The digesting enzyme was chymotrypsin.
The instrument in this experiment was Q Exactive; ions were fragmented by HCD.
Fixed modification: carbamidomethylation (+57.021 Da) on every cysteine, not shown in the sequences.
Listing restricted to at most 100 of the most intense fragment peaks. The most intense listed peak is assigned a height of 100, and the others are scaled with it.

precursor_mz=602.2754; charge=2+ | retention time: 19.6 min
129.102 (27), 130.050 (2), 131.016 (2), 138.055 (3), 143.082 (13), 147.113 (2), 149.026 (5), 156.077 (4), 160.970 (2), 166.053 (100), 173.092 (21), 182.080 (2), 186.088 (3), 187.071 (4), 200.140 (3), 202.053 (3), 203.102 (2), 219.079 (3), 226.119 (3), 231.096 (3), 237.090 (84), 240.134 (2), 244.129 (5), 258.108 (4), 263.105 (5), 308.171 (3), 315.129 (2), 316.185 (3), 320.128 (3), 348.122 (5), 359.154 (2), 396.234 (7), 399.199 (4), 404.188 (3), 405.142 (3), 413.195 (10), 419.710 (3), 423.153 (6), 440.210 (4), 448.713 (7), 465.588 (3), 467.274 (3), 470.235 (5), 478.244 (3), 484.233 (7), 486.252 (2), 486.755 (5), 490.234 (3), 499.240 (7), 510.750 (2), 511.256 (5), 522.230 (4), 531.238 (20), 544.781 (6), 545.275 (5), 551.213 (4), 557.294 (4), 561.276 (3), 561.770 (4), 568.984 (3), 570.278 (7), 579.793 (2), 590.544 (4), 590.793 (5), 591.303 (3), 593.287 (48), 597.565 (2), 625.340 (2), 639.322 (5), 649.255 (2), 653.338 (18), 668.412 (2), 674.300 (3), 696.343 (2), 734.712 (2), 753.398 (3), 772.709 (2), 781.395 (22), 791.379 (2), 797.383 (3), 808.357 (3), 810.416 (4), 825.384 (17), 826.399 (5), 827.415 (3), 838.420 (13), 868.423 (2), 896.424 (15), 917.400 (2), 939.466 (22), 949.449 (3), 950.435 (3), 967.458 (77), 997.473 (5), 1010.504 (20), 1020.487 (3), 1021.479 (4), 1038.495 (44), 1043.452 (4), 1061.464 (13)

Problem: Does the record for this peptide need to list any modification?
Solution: Yes. Modification(s): oxidation on M12.

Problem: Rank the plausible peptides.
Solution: AAPRAGEQGEAM[Oxidation]
ID confidence: almost certain

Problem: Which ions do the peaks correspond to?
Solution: 166.053 is y1, 237.090 is y2, 423.153 is y4, 551.213 is y5, 1061.464 is y10, 531.238 is y10 2+, 143.082 is b2, 240.134 is b3, 396.234 is b4, 467.274 is b5, 653.338 is b7, 781.395 is b8, 838.420 is b9, 419.710 is b9 2+, 967.458 is b10, 484.233 is b10 2+, 1038.495 is b11, 173.092 is y2-CH4SO, 219.079 is y2-H2O, 348.122 is y3-H2O, 359.154 is y4-CH4SO, 405.142 is y4-H2O, 997.473 is y10-CH4SO, 1043.452 is y10-H2O, 499.240 is y10-CH4SO 2+, 522.230 is y10-H2O 2+, 949.449 is b10-H2O, 950.435 is b10-NH3, 1020.487 is b11-H2O, 510.750 is b11-H2O 2+, 625.340 is a7, 753.398 is a8, 810.416 is a9, 939.466 is a10, 1010.504 is a11, 570.278 is precursor-CH4SO 2+, 186.088 is internal QG, 187.071 is internal GE, 258.108 is internal EQ, 315.129 is internal GEQ, 639.322 is internal PRAGEQ

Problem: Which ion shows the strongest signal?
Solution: m/z 166.053 is y1: the last residue (M), charge 1+.